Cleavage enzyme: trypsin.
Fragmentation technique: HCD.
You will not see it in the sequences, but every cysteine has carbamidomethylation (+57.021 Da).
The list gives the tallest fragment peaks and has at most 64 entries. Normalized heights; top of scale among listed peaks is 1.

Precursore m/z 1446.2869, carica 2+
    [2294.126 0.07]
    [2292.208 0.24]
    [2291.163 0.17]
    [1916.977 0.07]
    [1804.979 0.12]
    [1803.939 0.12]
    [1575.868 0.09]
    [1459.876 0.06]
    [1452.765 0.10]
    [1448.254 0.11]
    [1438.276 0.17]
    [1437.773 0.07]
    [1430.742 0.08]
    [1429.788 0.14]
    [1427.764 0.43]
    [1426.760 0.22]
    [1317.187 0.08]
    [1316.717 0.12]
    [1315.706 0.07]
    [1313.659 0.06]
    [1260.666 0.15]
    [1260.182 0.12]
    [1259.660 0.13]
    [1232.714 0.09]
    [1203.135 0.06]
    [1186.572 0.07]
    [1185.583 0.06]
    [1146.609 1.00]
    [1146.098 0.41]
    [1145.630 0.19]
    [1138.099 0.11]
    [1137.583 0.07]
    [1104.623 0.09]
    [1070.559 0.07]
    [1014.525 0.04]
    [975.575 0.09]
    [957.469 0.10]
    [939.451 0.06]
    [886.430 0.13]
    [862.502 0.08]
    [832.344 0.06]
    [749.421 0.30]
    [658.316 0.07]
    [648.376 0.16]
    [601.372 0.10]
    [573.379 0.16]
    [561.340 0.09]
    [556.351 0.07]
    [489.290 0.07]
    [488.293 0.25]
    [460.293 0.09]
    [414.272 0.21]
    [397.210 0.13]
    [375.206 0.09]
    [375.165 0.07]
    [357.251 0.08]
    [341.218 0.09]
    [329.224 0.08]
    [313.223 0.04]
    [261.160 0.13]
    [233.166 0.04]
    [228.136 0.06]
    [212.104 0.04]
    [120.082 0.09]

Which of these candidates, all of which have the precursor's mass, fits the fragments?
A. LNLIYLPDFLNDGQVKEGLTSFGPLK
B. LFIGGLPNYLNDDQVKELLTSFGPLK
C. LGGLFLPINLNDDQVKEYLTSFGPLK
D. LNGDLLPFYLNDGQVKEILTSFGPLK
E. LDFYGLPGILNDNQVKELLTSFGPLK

B, which is LFIGGLPNYLNDDQVKELLTSFGPLK. Looking at matched b and y ions, we get 11 for A, 18 for B, 12 for C, 14 for D and 11 for E.

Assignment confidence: very high, 99%
Labelled peaks: 357.251 y3 +PLK; 414.272 y4 +G; 561.340 y5 +F; 648.376 y6 +S; 749.421 y7 +T; 862.502 y8 +L; 975.575 y9 +L; 1104.623 y10 +E; 1232.714 y11 +K; 1459.876 y13 +QV; 1803.939 y16 +NDD; 2291.163 y20; 1146.098 y20²⁺; 1259.660 y23²⁺ +GGL; 261.160 b2 +LF; 488.293 b5 +IGG; 601.372 b6 +L; 1916.977 b17; 1137.583 y20-NH3²⁺; 233.166 a2; 460.293 a5; 573.379 a6; 1437.773 precursor-NH3²⁺; 228.136 IGG internal; 341.218 IGGL internal; 375.165 PNY internal; 375.206 FIGG internal; 120.082 imm F; 1146.609 y20²⁺ 13C; 1438.276 precursor-NH3²⁺ 13C